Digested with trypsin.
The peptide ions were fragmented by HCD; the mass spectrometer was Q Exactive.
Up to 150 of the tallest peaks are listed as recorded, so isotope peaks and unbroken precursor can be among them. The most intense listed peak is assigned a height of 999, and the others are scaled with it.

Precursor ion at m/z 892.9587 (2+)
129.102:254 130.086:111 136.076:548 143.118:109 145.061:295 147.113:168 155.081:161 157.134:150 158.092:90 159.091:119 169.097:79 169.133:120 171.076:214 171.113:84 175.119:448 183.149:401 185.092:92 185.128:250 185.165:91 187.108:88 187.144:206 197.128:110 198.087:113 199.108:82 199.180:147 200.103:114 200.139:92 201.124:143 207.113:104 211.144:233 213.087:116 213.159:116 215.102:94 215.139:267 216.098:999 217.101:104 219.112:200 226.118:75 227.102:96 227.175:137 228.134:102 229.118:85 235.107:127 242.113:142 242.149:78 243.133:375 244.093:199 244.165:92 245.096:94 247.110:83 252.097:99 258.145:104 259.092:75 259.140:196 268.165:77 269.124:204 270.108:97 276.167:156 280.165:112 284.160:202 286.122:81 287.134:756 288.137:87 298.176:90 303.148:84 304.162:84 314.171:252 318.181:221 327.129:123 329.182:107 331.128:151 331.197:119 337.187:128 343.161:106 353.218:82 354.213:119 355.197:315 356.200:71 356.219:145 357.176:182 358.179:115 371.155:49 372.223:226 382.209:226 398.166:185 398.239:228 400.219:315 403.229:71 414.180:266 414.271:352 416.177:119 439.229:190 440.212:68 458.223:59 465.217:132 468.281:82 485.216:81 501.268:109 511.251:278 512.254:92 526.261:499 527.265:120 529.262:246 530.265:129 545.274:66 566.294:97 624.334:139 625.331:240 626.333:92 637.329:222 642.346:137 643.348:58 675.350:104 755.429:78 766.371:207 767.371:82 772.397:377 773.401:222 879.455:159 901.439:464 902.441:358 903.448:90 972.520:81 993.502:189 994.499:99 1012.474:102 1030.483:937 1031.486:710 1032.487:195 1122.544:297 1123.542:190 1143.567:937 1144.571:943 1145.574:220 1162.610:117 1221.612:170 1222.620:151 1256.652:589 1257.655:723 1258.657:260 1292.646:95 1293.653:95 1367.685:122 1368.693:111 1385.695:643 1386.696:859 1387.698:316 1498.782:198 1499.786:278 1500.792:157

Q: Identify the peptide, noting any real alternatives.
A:
  SGAALELLEEFVSYTR, very strong, 99%

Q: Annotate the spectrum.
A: 175.119 y1, 276.167 y2, 439.229 y3, 526.261 y4, 625.331 y5, 772.397 y6, 901.439 y7, 1030.483 y8, 1143.567 y9, 1256.652 y10, 1385.695 y11, 1498.782 y12, 145.061 b2, 216.098 b3, 287.134 b4, 400.219 b5, 529.262 b6, 642.346 b7, 755.429 b8, 158.092 y1-17, 259.140 y2-17, 1012.474 y8-18, 1367.685 y11-18, 198.087 b3-18, 269.124 b4-18, 382.209 b5-18, 511.251 b6-18, 624.334 b7-18, 372.223 a5, 501.268 a6, 157.134 internal-AL-28, 169.097 internal-VS-18, 185.128 internal-AL, 187.108 internal-VS, 199.180 internal-LL-28, 200.103 internal-GAA, 215.139 internal-LE-28, 227.175 internal-LL, 243.133 internal-LE, 259.092 internal-EE, 314.171 internal-ALE, 356.219 internal-LEL, 136.076 Y immonium, 217.101 b3 M+1, 288.137 b4 M+1, 512.254 b6-18 M+1, 527.265 y4 M+1, 530.265 b6 M+1, 626.333 y5 M+1, 643.348 b7 M+1, 773.401 y6 M+1, 902.441 y7 M+1, 903.448 y7 M+2, 1031.486 y8 M+1, 1032.487 y8 M+2, 1144.571 y9 M+1, 1145.574 y9 M+2, 1257.655 y10 M+1, 1258.657 y10 M+2, 1368.693 y11-18 M+1, 1386.696 y11 M+1, 1387.698 y11 M+2, 1499.786 y12 M+1, 1500.792 y12 M+2